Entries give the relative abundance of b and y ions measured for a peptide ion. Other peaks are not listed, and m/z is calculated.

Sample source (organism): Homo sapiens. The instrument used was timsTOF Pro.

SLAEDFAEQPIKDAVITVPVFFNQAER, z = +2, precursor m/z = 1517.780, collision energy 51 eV
m/z: 503.257 | I: 68.3 = y4
m/z: 617.300 | I: 58.5 = y5
m/z: 663.298 | I: 61.0 = b6
m/z: 991.437 | I: 100.0 = b9
m/z: 1107.558 | I: 24.4 = y9
m/z: 1329.668 | I: 24.4 = b12
m/z: 1444.695 | I: 56.1 = b13
m/z: 1519.827 | I: 48.8 = y13

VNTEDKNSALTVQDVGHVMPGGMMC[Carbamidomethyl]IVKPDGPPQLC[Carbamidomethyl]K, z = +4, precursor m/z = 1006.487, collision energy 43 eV
m/z: 307.143 | I: 21.3 = y2
m/z: 420.228 | I: 60.6 = y3
m/z: 506.250 | I: 47.9 = y9 2+
m/z: 548.286 | I: 45.8 = y4
m/z: 587.291 | I: 22.3 = b11 2+
m/z: 619.832 | I: 81.9 = y11 2+
m/z: 687.331 | I: 29.8 = b6
m/z: 700.854 | I: 10.6 = b13 2+
m/z: 742.392 | I: 77.6 = y6
m/z: 758.368 | I: 11.7 = b14 2+
m/z: 799.413 | I: 39.4 = y7
m/z: 821.909 | I: 10.6 = y14 2+
m/z: 888.406 | I: 44.7 = b8
m/z: 954.477 | I: 100.0 = b18 2+
m/z: 959.443 | I: 73.4 = b9
m/z: 992.977 | I: 83.0 = y18 2+
m/z: 1011.493 | I: 12.8 = y9
m/z: 1019.997 | I: 40.4 = b19 2+
m/z: 1058.498 | I: 56.4 = y19 2+
m/z: 1068.523 | I: 11.7 = b20 2+
m/z: 1108.032 | I: 47.9 = y20 2+
m/z: 1139.588 | I: 11.7 = y10
m/z: 1173.575 | I: 88.3 = b11
m/z: 1191.065 | I: 46.8 = b23 2+
m/z: 1205.072 | I: 31.9 = y22 2+
m/z: 1336.600 | I: 40.4 = b25 2+
m/z: 1393.142 | I: 60.6 = b26 2+
m/z: 1425.683 | I: 10.6 = y26 2+

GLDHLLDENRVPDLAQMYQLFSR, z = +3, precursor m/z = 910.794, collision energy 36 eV
m/z: 423.199 | I: 39.6 = b4
m/z: 536.283 | I: 45.6 = b5
m/z: 582.294 | I: 21.8 = b10 2+
m/z: 631.828 | I: 43.6 = b11 2+
m/z: 649.367 | I: 29.7 = b6
m/z: 650.362 | I: 61.4 = y5
m/z: 734.866 | I: 22.8 = y12 2+
m/z: 737.868 | I: 46.5 = b13 2+
m/z: 764.394 | I: 44.6 = b7
m/z: 794.410 | I: 70.3 = b14 2+
m/z: 813.425 | I: 47.5 = y6
m/z: 829.928 | I: 49.5 = b15 2+
m/z: 893.958 | I: 39.6 = b16 2+
m/z: 919.473 | I: 100.0 = y15 2+
m/z: 944.466 | I: 38.6 = y7
m/z: 983.994 | I: 41.6 = y16 2+
m/z: 1041.507 | I: 39.6 = y17 2+
m/z: 1072.524 | I: 48.5 = y8
m/z: 1098.049 | I: 51.5 = y18 2+
m/z: 1154.591 | I: 25.7 = y19 2+
m/z: 1256.646 | I: 25.7 = y10
m/z: 1262.649 | I: 11.9 = b11
m/z: 1278.631 | I: 10.9 = b22 2+
m/z: 1280.634 | I: 9.9 = y21 2+

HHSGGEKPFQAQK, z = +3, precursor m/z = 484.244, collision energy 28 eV
m/z: 275.125 | I: 68.8 = b2
m/z: 275.171 | I: 57.6 = y2
m/z: 311.171 | I: 79.2 = y5 2+
m/z: 346.208 | I: 62.3 = y3
m/z: 359.698 | I: 50.9 = y6 2+
m/z: 362.157 | I: 100.0 = b3
m/z: 415.699 | I: 48.1 = b8 2+
m/z: 419.179 | I: 19.8 = b4
m/z: 474.267 | I: 54.7 = y4
m/z: 476.200 | I: 49.0 = b5
m/z: 516.777 | I: 10.4 = y9 2+
m/z: 545.288 | I: 47.2 = y10 2+
m/z: 553.262 | I: 39.6 = b10 2+
m/z: 588.781 | I: 57.6 = b11 2+
m/z: 605.243 | I: 21.7 = b6
m/z: 621.336 | I: 34.9 = y5
m/z: 657.333 | I: 56.6 = y12 2+
m/z: 718.388 | I: 88.7 = y6
m/z: 733.338 | I: 61.3 = b7

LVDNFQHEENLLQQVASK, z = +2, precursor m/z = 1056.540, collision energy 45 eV
m/z: 305.182 | I: 91.2 = y3
m/z: 328.187 | I: 47.4 = b3
m/z: 442.230 | I: 79.0 = b4
m/z: 532.309 | I: 21.1 = y5
m/z: 589.298 | I: 100.0 = b5
m/z: 660.367 | I: 94.7 = y6
m/z: 717.357 | I: 71.9 = b6
m/z: 773.452 | I: 75.4 = y7
m/z: 854.416 | I: 43.8 = b7
m/z: 1000.579 | I: 35.1 = y9
m/z: 1129.621 | I: 17.5 = y10
m/z: 1226.544 | I: 17.5 = b10

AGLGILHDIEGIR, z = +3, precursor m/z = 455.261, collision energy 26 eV
m/z: 288.203 | I: 78.5 = y2
m/z: 345.224 | I: 100.0 = y3
m/z: 420.222 | I: 47.7 = y7 2+
m/z: 476.764 | I: 61.5 = y8 2+
m/z: 510.280 | I: 98.4 = b10 2+
m/z: 561.817 | I: 55.4 = y10 2+
m/z: 587.351 | I: 96.9 = y5
m/z: 618.359 | I: 49.2 = y11 2+
m/z: 646.870 | I: 56.9 = y12 2+
m/z: 702.378 | I: 30.8 = y6
m/z: 839.437 | I: 60.0 = y7
m/z: 952.521 | I: 16.9 = y8

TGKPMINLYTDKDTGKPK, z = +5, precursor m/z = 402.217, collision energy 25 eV
m/z: 244.166 | I: 80.6 = y2
m/z: 287.171 | I: 56.9 = b3
m/z: 372.261 | I: 100.0 = y3
m/z: 387.229 | I: 72.2 = y7 2+
m/z: 428.241 | I: 55.6 = b8 2+
m/z: 429.282 | I: 81.9 = y4
m/z: 444.743 | I: 76.4 = y8 2+
m/z: 495.267 | I: 90.3 = y9 2+
m/z: 515.265 | I: 36.1 = b5
m/z: 530.330 | I: 54.2 = y5
m/z: 576.798 | I: 88.9 = y10 2+
m/z: 628.349 | I: 66.7 = b6
m/z: 645.357 | I: 55.6 = y6
m/z: 742.392 | I: 27.8 = b7
m/z: 773.452 | I: 30.6 = y7
m/z: 888.479 | I: 15.3 = y8